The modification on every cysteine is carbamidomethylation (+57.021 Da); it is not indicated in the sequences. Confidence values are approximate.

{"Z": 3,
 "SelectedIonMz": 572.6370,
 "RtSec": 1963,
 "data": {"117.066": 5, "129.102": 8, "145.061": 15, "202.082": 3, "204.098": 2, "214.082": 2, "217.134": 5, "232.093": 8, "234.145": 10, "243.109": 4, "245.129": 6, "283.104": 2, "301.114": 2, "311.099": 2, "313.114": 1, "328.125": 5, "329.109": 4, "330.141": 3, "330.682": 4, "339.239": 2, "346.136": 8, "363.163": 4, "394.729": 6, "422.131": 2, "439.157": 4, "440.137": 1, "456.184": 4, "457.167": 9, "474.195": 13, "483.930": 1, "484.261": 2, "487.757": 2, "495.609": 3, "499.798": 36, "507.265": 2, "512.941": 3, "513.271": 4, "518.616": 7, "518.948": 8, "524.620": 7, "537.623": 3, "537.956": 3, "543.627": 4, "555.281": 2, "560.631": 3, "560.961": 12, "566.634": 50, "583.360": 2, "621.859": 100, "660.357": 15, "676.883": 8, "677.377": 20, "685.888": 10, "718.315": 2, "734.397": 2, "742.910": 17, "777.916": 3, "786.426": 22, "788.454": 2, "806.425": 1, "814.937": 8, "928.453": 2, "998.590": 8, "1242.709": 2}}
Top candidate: SGSNQPFPIKPLSESK (0.99)
Modifications: none
Elemental formula: C76H122N20O25
Matched intensity: 86%
Measured neutral mass: 1714.889 Da
Annotation:
117.066 a2
129.102 y1-H2O
145.061 b2
202.082 SN internal
204.098 a3
214.082 b3-H2O
217.134 PF-CO internal
232.093 b3
234.145 y2
243.109 NQ internal
245.129 PF internal
328.125 b4-H2O
329.109 b4-NH3
330.141 SNQ internal
330.682 y6²⁺
339.239 PIK internal
346.136 b4
394.729 y7²⁺
456.184 b5-H2O
457.167 b5-NH3
474.195 b5
495.609 y13³⁺
499.798 y9²⁺
524.620 y14³⁺
543.627 y15³⁺
566.634 precursor-H2O³⁺
583.360 PFPIK internal
621.859 y11²⁺
660.357 y6
676.883 y12-H2O²⁺
677.377 y12-NH3²⁺
685.888 y12²⁺
718.315 b7
734.397 y13-NH3²⁺
742.910 y13²⁺
777.916 y14-NH3²⁺
786.426 y14²⁺
788.454 y7
806.425 y15-NH3²⁺
814.937 y15²⁺
928.453 b9
998.590 y9
1242.709 y11

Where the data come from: Recorded for this sample: run type: standard. Fragmentation by HCD. No biological sample was used; the peptides were synthesised.